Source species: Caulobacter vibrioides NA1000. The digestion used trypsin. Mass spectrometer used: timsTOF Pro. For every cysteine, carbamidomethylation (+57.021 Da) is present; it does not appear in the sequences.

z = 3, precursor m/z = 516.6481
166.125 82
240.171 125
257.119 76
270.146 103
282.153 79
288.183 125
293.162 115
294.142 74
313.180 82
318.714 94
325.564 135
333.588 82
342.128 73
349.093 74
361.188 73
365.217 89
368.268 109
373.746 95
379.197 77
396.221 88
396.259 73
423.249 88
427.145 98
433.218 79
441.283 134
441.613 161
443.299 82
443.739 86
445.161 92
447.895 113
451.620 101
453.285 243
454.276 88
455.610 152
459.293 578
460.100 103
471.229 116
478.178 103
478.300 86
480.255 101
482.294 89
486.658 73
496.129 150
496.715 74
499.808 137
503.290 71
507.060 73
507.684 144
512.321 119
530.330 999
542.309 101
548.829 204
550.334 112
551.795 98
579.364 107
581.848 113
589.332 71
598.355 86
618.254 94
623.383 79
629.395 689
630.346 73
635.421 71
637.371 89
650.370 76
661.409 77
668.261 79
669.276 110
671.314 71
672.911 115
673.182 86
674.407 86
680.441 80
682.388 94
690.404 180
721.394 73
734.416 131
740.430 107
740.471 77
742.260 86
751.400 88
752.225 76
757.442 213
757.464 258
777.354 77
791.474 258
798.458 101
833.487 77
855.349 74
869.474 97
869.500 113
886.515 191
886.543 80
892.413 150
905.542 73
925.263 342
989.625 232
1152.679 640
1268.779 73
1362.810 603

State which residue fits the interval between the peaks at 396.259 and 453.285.
The distance between the peaks is 57.026, which fits the residue mass of glycine (G), 57.021.

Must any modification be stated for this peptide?
No, nothing to report.

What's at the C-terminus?
Lysine, written K.

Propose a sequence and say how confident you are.
#1 GKPLGPIQQVAPSKK, probability 0.99

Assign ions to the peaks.
* 459.293 = y4
* 530.330 = y5 +A
* 629.395 = y6 +V
* 757.464 = y7 +Q
* 499.808 = y9(2+) +IQ
* 1152.679 = y11 +GP
* 1362.810 = y13 +PL
* 396.259 = b4
* 453.285 = b5 +G
* 550.334 = b6 +P
* 791.474 = b8 +IQ
* 637.371 = b13(2+)
* 441.283 = y4-H2O
* 512.321 = y5-H2O
* 740.430 = y7-NH3
* 672.911 = y13-H2O(2+)
* 368.268 = a4
* 365.217 = int PLGP
* 478.300 = int PLGPI

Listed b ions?
b4, b5, b6, b8 and b13.

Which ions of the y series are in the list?
y4, y5, y6, y7, y9, y11 and y13.

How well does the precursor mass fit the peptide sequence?
Referenced to the computed m/z of 516.6471, the error is +1.9 ppm.